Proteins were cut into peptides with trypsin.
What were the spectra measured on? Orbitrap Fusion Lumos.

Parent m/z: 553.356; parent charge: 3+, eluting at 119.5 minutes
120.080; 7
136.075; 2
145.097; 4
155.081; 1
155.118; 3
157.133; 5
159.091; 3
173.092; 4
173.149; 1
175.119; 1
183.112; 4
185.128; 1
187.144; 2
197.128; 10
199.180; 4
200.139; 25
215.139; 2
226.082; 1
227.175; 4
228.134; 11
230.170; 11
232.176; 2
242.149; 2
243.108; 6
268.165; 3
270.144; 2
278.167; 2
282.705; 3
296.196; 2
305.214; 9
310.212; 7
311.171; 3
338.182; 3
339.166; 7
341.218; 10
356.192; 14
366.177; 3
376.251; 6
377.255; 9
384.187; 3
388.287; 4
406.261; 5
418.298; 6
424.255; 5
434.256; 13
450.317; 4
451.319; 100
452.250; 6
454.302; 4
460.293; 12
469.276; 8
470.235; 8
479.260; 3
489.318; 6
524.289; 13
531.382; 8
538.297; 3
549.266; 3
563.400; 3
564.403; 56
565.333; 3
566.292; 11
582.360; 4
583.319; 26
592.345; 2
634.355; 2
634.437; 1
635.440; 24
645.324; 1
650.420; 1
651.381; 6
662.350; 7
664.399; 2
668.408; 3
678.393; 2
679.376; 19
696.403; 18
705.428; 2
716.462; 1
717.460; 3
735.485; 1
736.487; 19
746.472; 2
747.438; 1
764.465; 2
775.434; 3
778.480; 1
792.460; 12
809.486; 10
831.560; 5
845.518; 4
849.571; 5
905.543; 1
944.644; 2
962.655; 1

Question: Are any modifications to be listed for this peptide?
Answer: Yes, the peptide bears a TMTpro tag on K12.

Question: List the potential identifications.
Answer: NLQNLLILTAIK(+304.21)
Probability: 99%
Not ruled out: -

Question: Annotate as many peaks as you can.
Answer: 451.319 (y1) | 564.403 (y2) | 282.705 (y2++) | 635.440 (y3) | 736.487 (y4) | 849.571 (y5) | 962.655 (y6) | 228.134 (b2) | 356.192 (b3) | 470.235 (b4) | 583.319 (b5) | 696.403 (b6) | 809.486 (b7) | 831.560 (y5-H2O) | 944.644 (y6-H2O) | 338.182 (b3-H2O) | 339.166 (b3-NH3) | 566.292 (b5-NH3) | 678.393 (b6-H2O) | 679.376 (b6-NH3) | 792.460 (b7-NH3) | 905.543 (b8-NH3) | 200.139 (a2) | 668.408 (a6) | 145.097 (internal TA-CO) | 155.081 (internal TA-H2O) | 157.133 (internal AI-CO) | 173.092 (internal TA) | 185.128 (internal AI) | 187.144 (internal LT-CO) | 197.128 (internal LT-H2O) | 199.180 (internal LL-CO) | 215.139 (internal LT) | 227.175 (internal LL) | 242.149 (internal LQ) | 243.108 (internal QN) | 341.218 (internal NLL) | 454.302 (internal NLLI) | 469.276 (internal LQNL) | 305.214 (cleaved tag)